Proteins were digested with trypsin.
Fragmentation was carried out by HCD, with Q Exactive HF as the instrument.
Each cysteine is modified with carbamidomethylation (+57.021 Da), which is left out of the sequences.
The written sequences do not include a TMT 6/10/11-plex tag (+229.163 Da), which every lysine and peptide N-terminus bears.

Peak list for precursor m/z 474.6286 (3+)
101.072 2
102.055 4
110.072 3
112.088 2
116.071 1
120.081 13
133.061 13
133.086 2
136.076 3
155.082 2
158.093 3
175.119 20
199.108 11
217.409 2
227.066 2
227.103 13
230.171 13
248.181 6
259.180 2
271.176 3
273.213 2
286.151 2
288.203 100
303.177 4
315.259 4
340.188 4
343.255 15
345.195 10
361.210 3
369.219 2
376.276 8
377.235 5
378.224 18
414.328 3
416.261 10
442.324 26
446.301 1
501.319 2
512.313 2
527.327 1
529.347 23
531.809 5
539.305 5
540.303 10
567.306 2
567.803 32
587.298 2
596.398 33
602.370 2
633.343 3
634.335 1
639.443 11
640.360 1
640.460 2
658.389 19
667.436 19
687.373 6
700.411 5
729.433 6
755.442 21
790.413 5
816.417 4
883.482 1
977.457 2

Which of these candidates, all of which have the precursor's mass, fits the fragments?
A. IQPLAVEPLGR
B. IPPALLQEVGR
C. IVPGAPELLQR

(C)
The matched b and y ions number 2 for A, 2 for B and 11 for C.

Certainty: 99%
Ion assignments:
| m/z | ion |
|---|---|
| 101.07 | imm Q |
| 102.06 | imm E |
| 112.09 | imm R-NH3 |
| 155.08 | internal PG |
| 158.09 | y1-NH3 |
| 175.12 | y1 |
| 199.11 | internal PE-CO |
| 227.10 | internal PE |
| 230.17 | intact tag |
| 286.15 | y2-NH3 |
| 303.18 | y2 |
| 315.26 | a1 |
| 340.19 | internal PEL |
| 343.26 | b1 |
| 369.22 | y6-H2O 2+ |
| 378.22 | y6 2+ |
| 414.33 | a2 |
| 416.26 | y3 |
| 442.32 | b2 |
| 529.35 | y4 |
| 596.40 | b4 |
| 639.44 | a5 |
| 658.39 | y5 |
| 667.44 | b5 |
| 755.44 | y6 |